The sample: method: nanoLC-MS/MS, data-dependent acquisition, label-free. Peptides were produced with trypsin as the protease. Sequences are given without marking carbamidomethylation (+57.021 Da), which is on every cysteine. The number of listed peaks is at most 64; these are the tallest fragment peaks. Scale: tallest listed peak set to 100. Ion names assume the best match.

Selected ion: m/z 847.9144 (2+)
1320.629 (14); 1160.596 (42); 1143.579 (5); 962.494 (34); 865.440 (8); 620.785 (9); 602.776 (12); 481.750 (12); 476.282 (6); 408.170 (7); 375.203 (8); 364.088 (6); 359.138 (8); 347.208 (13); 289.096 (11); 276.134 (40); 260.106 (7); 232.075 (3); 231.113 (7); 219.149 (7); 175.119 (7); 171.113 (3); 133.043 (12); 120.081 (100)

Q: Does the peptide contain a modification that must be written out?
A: Modified: yes (deamidation on Q11).

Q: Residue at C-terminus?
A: Arginine, i.e. R.

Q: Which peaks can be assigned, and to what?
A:
mz,ion
175.119,y1 +R
476.282,y4 +SLT
865.440,y7 +PYQ[Deamidated]
962.494,y8 +P
481.750,y8++
1160.596,y10 +PT
1320.629,y11 +C
276.134,b3 +AGF
375.203,b4 +V
347.208,a4
260.106,int VC
359.138,int CPT
120.081,imm(F)
133.043,imm(C(cam))

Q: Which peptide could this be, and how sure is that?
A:
1. AGFVCPTPPYQ[Deamidated]SLTR - fairly high

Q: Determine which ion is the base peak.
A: For m/z 120.081, the assignment is imm(F): the immonium ion of phenylalanine.

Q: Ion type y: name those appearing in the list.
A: y1, y4, y7, y8, y10 and y11.

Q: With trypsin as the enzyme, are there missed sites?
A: No missed sites.